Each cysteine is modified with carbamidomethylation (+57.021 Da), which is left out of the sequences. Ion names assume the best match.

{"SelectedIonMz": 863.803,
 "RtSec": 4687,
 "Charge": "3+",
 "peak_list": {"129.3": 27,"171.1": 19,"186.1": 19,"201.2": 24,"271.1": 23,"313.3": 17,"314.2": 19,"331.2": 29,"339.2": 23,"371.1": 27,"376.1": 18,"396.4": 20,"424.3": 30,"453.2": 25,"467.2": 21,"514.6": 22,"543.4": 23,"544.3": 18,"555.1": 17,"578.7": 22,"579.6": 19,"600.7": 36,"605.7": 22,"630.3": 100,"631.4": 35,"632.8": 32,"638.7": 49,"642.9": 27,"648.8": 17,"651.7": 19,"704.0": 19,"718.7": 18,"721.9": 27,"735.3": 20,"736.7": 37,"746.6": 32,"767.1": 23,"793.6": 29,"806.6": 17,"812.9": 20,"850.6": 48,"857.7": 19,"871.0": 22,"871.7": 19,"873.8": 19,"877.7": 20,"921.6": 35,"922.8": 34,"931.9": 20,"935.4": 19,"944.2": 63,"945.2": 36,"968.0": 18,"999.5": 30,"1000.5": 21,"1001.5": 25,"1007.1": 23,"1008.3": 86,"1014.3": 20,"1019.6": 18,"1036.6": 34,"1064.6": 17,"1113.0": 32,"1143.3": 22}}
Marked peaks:
| m/z | ion |
|---|---|
| 313.3 | y3-H2O+ |
| 314.2 | y3-NH3+ |
| 331.2 | y3+ |
| 396.4 | b4+ |
| 453.2 | b5+ |
| 514.6 | b11++ |
| 600.7 | b13++ |
| 630.3 | y6+ |
| 631.4 | y6+ isotope |
| 736.7 | b8+ |
| 793.6 | y7+ |
| 850.6 | y8+ |
| 871.0 | b18++ |
| 921.6 | y9+ |
Putative peptide: KAPVGGIIFGSGDIEINAGYPTTAIK
Match confidence: 90%
Formula: C118H189N29O36
Theoretical neutral mass: 2588.3850 Da
Bond coverage: 10 of 25
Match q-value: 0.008
Protein: Urease subunit beta (ureB, B7KRY3)
Taxon: Methylorubrum extorquens
Measured neutral mass: 2588.387 Da
Stretches of unproven order: K1-V4, G6-I8, F9-S11, G12-D13, I14-N17, P21-T23, A24-K26

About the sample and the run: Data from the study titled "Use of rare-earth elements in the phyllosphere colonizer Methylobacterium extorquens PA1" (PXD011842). This one is from Methylorubrum extorquens PA1. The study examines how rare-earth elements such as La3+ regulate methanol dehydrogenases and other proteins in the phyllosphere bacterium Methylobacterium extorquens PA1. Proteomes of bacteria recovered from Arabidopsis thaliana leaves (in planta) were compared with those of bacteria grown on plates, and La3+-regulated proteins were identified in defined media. Digestion was done with trypsin. For these measurements the instrument was Orbitrap Fusion and fragmentation was done by HCD. Fragment masses are of low resolution, good to about 0.5 m/z.